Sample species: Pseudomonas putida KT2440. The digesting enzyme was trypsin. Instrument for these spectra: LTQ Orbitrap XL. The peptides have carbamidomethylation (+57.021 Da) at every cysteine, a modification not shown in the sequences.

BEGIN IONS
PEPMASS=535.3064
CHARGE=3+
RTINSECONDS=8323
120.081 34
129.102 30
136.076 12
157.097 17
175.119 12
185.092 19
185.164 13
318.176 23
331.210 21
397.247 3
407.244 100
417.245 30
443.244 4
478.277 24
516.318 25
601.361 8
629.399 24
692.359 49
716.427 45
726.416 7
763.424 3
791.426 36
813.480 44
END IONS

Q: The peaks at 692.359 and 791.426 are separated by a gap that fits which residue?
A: Peak-to-peak difference 99.067; matches valine (V), residue mass 99.068.

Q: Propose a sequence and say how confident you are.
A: KYEITGVPSLVVNGK, very strong, 99%

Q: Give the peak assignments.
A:
129.10  y1-H2O
136.08  imm. Y
157.10  internal GV
185.09  internal PS
318.18  y3
407.24  y8(2+)
417.25  y4
516.32  y5
629.40  y6
692.36  b6
716.43  y7
791.43  b7
813.48  y8